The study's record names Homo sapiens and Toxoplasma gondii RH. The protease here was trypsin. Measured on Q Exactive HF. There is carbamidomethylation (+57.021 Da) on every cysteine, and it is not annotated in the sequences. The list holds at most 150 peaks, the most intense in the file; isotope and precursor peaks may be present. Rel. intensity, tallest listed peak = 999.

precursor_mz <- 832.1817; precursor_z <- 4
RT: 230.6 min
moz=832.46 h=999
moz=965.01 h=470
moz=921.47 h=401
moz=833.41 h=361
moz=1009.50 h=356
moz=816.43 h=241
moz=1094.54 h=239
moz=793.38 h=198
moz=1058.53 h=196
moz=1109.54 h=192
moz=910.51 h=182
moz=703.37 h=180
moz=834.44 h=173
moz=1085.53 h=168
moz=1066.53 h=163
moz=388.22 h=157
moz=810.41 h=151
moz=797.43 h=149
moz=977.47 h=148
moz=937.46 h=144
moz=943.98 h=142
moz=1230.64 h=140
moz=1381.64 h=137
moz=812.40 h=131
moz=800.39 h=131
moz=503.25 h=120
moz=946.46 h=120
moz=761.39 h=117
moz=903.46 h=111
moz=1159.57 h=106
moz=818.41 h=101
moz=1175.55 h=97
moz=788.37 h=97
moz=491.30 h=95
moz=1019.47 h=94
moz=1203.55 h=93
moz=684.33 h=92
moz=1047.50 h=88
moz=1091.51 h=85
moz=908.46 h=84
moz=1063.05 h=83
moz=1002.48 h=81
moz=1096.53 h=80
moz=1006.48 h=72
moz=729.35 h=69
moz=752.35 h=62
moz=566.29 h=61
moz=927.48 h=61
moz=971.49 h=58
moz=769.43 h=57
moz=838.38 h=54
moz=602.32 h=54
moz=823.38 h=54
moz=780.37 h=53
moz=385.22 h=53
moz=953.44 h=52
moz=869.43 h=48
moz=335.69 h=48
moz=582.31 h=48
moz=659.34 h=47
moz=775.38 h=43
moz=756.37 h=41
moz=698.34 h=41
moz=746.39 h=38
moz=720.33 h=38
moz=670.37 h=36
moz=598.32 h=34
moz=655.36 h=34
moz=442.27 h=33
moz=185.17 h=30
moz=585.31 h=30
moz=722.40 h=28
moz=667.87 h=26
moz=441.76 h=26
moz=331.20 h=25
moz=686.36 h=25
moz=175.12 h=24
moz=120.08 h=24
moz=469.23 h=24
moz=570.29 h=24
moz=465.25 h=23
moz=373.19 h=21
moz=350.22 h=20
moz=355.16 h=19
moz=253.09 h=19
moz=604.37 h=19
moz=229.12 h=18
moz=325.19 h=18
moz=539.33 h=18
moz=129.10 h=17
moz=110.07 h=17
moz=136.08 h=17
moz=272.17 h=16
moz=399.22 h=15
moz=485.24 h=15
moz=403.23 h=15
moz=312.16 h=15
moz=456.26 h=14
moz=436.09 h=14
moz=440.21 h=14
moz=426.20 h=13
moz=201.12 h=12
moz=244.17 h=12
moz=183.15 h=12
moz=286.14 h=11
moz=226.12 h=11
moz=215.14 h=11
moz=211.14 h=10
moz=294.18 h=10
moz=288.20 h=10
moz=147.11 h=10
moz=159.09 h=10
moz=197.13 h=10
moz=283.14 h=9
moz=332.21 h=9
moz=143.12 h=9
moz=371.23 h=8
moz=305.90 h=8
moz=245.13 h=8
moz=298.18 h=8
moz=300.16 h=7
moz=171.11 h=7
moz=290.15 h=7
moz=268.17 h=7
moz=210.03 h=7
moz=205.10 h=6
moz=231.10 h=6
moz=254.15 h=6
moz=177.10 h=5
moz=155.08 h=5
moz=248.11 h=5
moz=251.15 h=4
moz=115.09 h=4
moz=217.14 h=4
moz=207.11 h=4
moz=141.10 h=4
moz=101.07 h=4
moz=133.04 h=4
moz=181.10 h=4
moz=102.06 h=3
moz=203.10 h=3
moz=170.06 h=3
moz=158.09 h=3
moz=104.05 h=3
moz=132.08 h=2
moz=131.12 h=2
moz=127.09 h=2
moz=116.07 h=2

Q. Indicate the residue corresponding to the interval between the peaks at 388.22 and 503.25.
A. The peaks are 115.03 apart, matching aspartate (D) with residue mass 115.03.

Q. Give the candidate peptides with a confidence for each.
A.
1. IVHDKFGIVEGLMTTVHAM(+15.99)TANQLTVDGPSK (confidence 98%)

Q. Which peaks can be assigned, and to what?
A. 147.11 y1; 331.20 y3; 388.22 y4; 503.25 y5; 602.32 y6; 703.37 y7; 816.43 y8; 1058.53 y10; 1230.64 y12; 793.38 y15(2+); 943.98 y18(2+); 1009.50 y19(2+); 1094.54 y21(2+); 350.22 b3; 465.25 b4; 797.43 b7; 399.22 b7(2+); 910.51 b8; 598.32 b11(2+); 129.10 y1-H2O; 485.24 y5-H2O; 927.48 y9-NH3; 761.39 y15-CH4SO(2+); 1085.53 y21-H2O(2+); 332.21 b3-H2O; 722.40 b6-H2O; 185.17 a2; 286.14 internal-VEG; 300.16 internal-EGL; 101.07 imm. Q; 102.06 imm. E; 104.05 imm. M; 110.07 imm. H; 120.08 imm. F